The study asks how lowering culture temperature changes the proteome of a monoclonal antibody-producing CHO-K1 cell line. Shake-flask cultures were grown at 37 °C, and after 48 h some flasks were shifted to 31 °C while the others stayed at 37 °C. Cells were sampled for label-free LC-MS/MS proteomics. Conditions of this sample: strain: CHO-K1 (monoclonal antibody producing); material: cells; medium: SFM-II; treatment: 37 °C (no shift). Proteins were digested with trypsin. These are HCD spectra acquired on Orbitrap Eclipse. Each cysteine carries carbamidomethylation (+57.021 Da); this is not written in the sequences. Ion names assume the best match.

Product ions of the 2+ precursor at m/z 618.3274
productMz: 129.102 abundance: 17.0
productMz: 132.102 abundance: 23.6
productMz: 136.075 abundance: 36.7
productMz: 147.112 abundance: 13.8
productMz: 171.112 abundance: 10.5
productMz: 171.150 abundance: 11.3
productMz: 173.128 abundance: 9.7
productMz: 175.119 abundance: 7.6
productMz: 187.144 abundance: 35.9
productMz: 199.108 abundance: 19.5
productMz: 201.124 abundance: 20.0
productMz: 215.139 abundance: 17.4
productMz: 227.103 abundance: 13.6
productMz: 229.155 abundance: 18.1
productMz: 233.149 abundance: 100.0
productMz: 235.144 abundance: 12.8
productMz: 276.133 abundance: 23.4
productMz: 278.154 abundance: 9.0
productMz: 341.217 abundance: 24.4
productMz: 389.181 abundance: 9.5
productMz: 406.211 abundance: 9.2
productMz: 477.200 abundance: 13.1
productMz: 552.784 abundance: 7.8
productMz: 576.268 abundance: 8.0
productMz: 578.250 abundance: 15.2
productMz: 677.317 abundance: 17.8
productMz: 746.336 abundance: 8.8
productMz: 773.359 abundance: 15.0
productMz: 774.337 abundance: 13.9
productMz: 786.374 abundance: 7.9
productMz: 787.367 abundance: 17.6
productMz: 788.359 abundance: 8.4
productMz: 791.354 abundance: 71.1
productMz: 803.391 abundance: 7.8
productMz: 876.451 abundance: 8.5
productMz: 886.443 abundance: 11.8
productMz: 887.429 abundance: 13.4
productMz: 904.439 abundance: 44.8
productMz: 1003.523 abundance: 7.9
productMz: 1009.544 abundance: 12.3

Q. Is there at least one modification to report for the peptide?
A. No, none to report.

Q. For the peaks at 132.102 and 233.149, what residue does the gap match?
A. The residue matching the gap of 101.047 is threonine (T), residue mass 101.048.

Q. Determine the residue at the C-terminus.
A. Leucine or isoleucine, L/I.

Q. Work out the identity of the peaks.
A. 132.102 (y1), 233.149 (y2), 199.108 (b2), 578.250 (b5), 677.317 (b6), 791.354 (b7), 904.439 (b8), 1003.523 (b9), 215.139 (y2-H2O), 773.359 (b7-H2O), 774.337 (b7-NH3), 886.443 (b8-H2O), 171.112 (a2), 876.451 (a8), 173.128 (internal VT-CO), 201.124 (internal VT), 477.200 (internal PYTD), 576.268 (internal PYTDV), 136.075 (Y immonium)

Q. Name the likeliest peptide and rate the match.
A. TPYTDVNIVTI, confident